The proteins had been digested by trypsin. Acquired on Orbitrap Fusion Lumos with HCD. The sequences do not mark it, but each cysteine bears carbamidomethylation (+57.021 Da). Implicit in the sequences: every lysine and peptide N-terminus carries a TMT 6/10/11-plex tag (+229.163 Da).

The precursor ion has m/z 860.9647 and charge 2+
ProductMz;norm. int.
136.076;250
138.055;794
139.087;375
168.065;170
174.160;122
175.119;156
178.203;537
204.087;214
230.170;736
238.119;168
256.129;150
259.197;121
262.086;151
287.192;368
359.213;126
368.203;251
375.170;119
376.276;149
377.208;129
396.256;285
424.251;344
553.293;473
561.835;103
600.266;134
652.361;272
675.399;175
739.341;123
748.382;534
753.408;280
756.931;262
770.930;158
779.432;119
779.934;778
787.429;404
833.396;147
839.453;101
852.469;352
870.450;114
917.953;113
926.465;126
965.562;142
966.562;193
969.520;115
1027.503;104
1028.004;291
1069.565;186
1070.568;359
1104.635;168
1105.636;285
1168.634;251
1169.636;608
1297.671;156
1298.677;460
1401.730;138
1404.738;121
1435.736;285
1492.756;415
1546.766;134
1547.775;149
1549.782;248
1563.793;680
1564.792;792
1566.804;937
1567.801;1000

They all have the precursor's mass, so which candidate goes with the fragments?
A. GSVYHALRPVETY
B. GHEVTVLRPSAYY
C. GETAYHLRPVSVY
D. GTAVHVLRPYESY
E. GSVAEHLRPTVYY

Answer: B, GHEVTVLRPSAYY.

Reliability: high
Explained peaks: 600.266: y5, 1069.565: y9, 1168.634: y10, 1297.671: y11, 287.192: b1, 424.251: b2, 553.293: b3, 652.361: b4, 753.408: b5, 852.469: b6, 965.562: b7, 739.341: y6-NH3, 1104.635: b8-NH3, 259.197: a1, 396.256: a2, 238.119: int. PSA-H2O, 256.129: int. PSA, 136.076: imm. Y, 230.170: intact tag